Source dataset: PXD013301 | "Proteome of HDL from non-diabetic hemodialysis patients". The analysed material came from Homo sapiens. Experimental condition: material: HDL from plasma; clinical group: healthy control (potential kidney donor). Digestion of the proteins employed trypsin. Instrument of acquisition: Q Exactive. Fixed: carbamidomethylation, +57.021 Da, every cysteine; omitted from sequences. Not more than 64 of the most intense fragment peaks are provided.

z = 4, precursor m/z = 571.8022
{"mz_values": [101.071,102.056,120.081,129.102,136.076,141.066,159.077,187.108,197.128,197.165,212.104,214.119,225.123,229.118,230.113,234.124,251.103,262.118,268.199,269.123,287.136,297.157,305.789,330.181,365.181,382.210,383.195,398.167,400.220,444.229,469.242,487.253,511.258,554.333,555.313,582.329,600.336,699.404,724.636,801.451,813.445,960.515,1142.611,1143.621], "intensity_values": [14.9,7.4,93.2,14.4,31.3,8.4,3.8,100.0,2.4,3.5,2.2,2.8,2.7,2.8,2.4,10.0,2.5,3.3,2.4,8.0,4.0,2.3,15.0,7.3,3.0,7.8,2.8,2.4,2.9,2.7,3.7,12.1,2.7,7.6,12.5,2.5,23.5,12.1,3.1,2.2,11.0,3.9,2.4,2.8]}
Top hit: KAGTELVNFLSYFVELGTQPA
Estimated confidence: good
Other possibilities: none in contention
Chemical formula: C106H162N24O32; Calculated monoisotopic mass: 2283.1787 Da; Error: +0.4 ppm; Explained intensity: 79%; Backbone bonds with an ion: 6 of 20; Protein match: Apolipoprotein A-II (APOA2, P02652); Protein's organism: Homo sapiens; Stretches of unproven order: K1-E5, L10-Q19, P20-A21
Peak identities:
187.108  y2
487.253  b5
600.336  b6
699.404  b7
813.445  b8
960.515  b9
297.157  y3-H2O
469.242  b5-H2O
582.329  b6-H2O
141.066  GT-H2O internal
159.077  GT internal
212.104  TQ-H2O internal
214.119  VN internal
229.118  VE internal
230.113  TQ internal
234.124  NF-CO internal
251.103  SY internal
262.118  NF internal
269.123  GTQ-H2O internal
287.136  GTQ internal
400.220  LGTQ internal
511.258  FLSY internal
101.071  Q immonium
102.056  E immonium
120.081  F immonium
136.076  Y immonium